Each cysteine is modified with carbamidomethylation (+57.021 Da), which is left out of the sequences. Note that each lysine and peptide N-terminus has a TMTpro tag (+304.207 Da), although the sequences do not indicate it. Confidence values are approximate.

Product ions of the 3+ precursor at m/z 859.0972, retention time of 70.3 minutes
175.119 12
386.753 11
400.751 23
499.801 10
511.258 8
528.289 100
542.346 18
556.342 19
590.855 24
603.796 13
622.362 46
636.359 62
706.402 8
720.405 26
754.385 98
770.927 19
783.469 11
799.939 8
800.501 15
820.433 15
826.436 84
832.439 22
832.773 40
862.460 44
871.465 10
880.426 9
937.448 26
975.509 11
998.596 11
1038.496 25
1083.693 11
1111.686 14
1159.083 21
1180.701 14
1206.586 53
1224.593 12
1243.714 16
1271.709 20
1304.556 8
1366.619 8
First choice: RLPEPTLCPATGGS[Phospho]PEPGAAGR
How sure: high
Modified residues: phosphorylation on S14 | Formula: C100[13C]7H177N30[15N]2O37PS | Mass error: +4.3 ppm | Intensity explained: 74% | Backbone bonds with an ion: 9 of 21 | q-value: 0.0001
Labelled peaks:
175.119	y1+
400.751	b4++
499.801	b6++
511.258	y6-NH3+
528.289	y6+
556.342	b7++
603.796	y14-H3PO4++
636.359	b8++
720.405	b10++
754.385	y8+
770.927	b11++
783.469	b4-NH3+
800.501	b4+
826.436	precursor-H3PO4+++
862.460	b14-H3PO4++
880.426	y10-H3PO4+
937.448	y11-H3PO4+
975.509	b16-H3PO4++
998.596	b6+
1038.496	y12-H3PO4+
1111.686	b7+
1206.586	y14-H3PO4+
1243.714	a8+
1271.709	b8+
1304.556	y14+
1366.619	y15-H3PO4+

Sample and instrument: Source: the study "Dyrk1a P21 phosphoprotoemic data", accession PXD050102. The biological source of the sample is Mus musculus. Experimental condition: material: whole brain; time: postnatal day 21; extract: phosphopeptide immunoaffinity enrichment. Digestion protease: trypsin. Tandem mass spectra were obtained on Orbitrap Fusion by means of HCD fragmentation.